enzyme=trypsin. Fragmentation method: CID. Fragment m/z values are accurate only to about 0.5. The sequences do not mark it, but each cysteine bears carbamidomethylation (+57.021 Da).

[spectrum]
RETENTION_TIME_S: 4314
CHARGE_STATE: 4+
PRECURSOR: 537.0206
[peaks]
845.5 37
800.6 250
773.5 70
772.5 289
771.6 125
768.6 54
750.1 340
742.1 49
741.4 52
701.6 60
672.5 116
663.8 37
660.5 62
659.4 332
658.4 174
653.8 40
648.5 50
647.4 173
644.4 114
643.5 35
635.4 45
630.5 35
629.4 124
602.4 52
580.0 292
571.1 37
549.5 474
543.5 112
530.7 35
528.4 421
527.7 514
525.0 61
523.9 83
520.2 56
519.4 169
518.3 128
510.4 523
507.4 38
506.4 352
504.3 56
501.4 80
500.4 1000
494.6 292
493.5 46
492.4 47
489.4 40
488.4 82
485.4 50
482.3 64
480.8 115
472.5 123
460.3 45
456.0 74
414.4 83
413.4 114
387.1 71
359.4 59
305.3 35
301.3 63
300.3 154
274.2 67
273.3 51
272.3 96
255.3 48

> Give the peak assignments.
506.4 = y10^2+; 580.0 = y11^2+; 644.4 = y12^2+; 701.6 = y13^2+; 750.1 = y14^2+; 549.5 = y15^3+; 500.4 = b5; 647.4 = b6; 482.3 = b5-H2O; 629.4 = b6-H2O; 501.4 = b5 iso1; 630.5 = b6-H2O iso1; 648.5 = b6 iso1

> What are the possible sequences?
1. VGTEIFPNEFTSADGKPAHK (prob. 0.99)

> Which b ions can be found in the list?
b5 and b6.